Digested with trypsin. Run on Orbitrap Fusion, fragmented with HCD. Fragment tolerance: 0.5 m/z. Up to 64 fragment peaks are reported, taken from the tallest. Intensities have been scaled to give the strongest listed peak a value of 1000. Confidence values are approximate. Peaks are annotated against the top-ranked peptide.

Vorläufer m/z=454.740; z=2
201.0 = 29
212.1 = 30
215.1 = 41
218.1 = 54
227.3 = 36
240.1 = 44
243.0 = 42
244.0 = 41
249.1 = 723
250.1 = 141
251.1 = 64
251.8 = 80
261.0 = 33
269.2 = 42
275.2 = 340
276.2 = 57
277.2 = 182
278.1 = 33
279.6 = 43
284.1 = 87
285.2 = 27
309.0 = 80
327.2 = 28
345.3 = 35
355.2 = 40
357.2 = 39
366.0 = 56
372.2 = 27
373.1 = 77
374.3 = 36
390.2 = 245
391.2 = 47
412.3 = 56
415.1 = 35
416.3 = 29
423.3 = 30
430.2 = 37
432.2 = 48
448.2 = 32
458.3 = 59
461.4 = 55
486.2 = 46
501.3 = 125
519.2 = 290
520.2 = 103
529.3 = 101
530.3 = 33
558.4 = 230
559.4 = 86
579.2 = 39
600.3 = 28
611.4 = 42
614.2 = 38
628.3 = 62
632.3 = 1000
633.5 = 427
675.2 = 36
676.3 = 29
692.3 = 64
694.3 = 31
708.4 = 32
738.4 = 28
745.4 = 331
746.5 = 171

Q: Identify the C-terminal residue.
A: Glutamine, written Q.

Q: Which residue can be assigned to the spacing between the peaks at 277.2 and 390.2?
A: The spacing of 113.0 matches leucine or isoleucine (L/I), whose residue mass is 113.1.

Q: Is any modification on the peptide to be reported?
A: No, none.

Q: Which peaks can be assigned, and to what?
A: y(4) at 448.2 | y(5) +A at 519.2 | y(6) +I at 632.3 | y(7) +L at 745.4 | b(2) +YL at 277.2 | b(3) +I at 390.2 | y(4)-H2O at 430.2 | y(5)-H2O at 501.3 | b(3)-H2O at 372.2 | a(2) at 249.1 | b(3)+i at 391.2 | y(5)+i at 520.2 | y(6)+i at 633.5 | y(7)+i at 746.5

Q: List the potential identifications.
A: YLIATAEQ (prob. 98%)